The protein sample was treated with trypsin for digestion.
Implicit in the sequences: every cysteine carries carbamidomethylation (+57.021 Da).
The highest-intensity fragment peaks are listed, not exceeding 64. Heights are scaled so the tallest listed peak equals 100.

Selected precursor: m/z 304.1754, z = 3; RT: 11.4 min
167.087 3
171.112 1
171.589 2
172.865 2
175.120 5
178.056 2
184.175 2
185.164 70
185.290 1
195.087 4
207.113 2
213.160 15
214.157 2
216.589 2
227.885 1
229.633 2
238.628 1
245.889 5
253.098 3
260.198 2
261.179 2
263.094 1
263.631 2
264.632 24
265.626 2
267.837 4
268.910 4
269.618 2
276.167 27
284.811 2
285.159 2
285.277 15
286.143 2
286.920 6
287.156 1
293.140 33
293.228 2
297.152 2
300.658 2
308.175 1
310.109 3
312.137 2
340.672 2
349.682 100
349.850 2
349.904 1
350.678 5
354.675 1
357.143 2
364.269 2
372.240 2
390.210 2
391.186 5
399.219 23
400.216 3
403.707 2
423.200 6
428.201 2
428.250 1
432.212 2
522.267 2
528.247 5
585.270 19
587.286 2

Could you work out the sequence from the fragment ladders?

The precursor m/z of 304.1754 at charge 3+ translates to a neutral mass of 909.504 Da.

y series read C-terminus first; origin at water plus a proton (19.018):
y1 175.120: +156.102 = R
y2 276.167: +101.047 = T
y3 391.186: +115.019 = D
y4 528.247: +137.061 = H
y5 585.270: +57.023 = G
From the final y ion to the whole peptide (MH+): 325.24 = residues left unassigned

From these steps alone: <325.24>GHDTR.

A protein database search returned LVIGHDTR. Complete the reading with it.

LVI weighs 325.237, for the gap of 325.24.
Total: 909.503 Da calculated, 909.504 Da from the precursor.

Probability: 0.99
Ion assignments: internal IG at 171.112 | y1 at 175.120 | a2 at 185.164 | internal GH at 195.087 | b2 at 213.160 | y4²⁺ at 264.632 | y2 at 276.167 | y5²⁺ at 293.140 | y6-H2O²⁺ at 340.672 | y6²⁺ at 349.682 | y7-H2O²⁺ at 390.210 | y3 at 391.186 | y7²⁺ at 399.219 | internal IGHD at 423.200 | y4 at 528.247 | y5 at 585.270